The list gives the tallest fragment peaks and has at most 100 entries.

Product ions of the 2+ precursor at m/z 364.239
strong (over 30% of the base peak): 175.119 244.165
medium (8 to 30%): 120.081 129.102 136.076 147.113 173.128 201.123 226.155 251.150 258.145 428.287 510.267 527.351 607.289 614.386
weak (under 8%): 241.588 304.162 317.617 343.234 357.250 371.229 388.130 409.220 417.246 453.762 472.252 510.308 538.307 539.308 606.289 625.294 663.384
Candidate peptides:
  LSVAIPK (very high)
Modified residues: none
Molecular formula: C34H62N8O9
Monoisotopic mass: 726.4640 Da
Cleavages seen: 6 of 6
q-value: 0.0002
Source protein: tRNA selenocysteine 1-associated protein 1 (TRNAU1AP, Q9NX07)
Protein positions: 170-176
Precursor neutral mass: 726.463 Da
Residues the ladder does not order: none
Ions assigned: 147.113 y_1, 244.165 y_2, 357.250 y_3, 428.287 y_4, 527.351 y_5, 614.386 y_6, 201.123 b_2, 371.229 b_4, 129.102 y_1-H2O, 226.155 y_2-H2O, 173.128 a_2, 343.234 a_4, 258.145 internal SVA

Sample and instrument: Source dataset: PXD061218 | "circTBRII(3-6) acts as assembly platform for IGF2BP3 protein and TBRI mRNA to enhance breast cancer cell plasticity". Source organism: Homo sapiens. Sample details: strain: MDA-MB-231; material: cell lysate; extract: RNA pull-down with biotinylated antisense probe, on-bead tryptic digest. The peptides result from digestion with trypsin. How were the spectra acquired? On Orbitrap Exploris 480, using HCD.